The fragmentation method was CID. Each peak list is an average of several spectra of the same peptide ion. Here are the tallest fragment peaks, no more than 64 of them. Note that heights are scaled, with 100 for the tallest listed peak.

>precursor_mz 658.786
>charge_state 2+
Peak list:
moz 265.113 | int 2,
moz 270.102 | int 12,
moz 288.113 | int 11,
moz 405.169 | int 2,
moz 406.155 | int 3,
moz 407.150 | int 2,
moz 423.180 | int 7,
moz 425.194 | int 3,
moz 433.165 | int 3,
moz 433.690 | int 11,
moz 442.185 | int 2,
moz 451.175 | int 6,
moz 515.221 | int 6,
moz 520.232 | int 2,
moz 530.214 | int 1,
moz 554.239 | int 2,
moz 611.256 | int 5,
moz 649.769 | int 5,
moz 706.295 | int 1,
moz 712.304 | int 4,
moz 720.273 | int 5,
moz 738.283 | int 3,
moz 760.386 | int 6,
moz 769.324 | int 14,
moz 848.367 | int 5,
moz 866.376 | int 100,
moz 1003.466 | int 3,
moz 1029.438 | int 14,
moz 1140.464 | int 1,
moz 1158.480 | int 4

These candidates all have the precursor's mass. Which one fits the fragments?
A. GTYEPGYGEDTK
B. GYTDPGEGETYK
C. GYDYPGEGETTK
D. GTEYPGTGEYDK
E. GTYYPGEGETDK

D, that is, GTEYPGTGEYDK. Per candidate, the matched b and y ions number 6 for A, 1 for B, 0 for C, 13 for D and 1 for E.

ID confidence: 99%
Fragment assignments:
425.194: y3
554.239: y4
611.256: y5
712.304: y6
769.324: y7
866.376: y8
433.690: y8²⁺
1029.438: y9
515.221: y9²⁺
1158.480: y10
288.113: b3
451.175: b4
706.295: b7
848.367: y8-H2O
1140.464: y10-H2O
270.102: b3-H2O
433.165: b4-H2O
530.214: b5-H2O
423.180: a4
649.769: prec-H2O²⁺
442.185: internal PGTGE